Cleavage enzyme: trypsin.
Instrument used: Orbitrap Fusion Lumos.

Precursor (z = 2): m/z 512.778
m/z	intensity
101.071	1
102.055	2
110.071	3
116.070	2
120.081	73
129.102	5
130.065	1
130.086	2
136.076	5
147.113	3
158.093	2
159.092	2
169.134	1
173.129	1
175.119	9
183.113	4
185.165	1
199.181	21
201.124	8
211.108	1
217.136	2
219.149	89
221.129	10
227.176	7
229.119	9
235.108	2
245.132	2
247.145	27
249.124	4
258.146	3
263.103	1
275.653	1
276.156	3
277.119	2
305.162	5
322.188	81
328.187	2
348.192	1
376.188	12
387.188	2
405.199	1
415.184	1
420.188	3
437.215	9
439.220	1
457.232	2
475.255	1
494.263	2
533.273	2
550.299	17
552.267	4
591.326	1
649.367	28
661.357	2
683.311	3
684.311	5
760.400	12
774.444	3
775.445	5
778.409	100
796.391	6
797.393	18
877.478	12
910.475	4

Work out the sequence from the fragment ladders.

Since the precursor at m/z 512.778 has charge 2+, its neutral mass is 1023.541 Da.

y series, reading in from the C-terminus, initial value water plus a proton (19.018):
y1 175.119: +156.101 = R
y2 322.188: +147.069 = F
y3 437.215: +115.027 = D
y4 550.299: +113.084 = L/I
y5 649.367: +99.068 = V
y6 778.409: +129.042 = E
y7 877.478: +99.069 = V
Gap from the last y ion to MH+: 147.07 = F

b series, N-terminal residue first, counted from a proton (1.007):
b2 247.145: +246.138 = a gap (could be F + V, in either order)
b3 376.188: +129.043 = E
b4 475.255: +99.067 = V

Peptide: FVEVIDFR | calculated mass: 1023.539 Da. Note that the steps do not separate L from I.

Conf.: secure, 99%
Annotation:
imm. E 102.055
imm. F 120.081
y1-NH3 158.093
y1 175.119
int. VE-CO 201.124
int. VE-H2O 211.108
a2 219.149
int. VE 229.119
int. DF-CO 235.108
b2 247.145
int. DF 263.103
y4^2 275.653
y2-NH3 305.162
y2 322.188
int. VEV 328.187
a3 348.192
b3 376.188
y3-NH3 420.188
y3 437.215
int. EVID 457.232
b4 475.255
y4-NH3 533.273
y4 550.299
y5 649.367
y6-H2O 760.400
y6 778.409
y7 877.478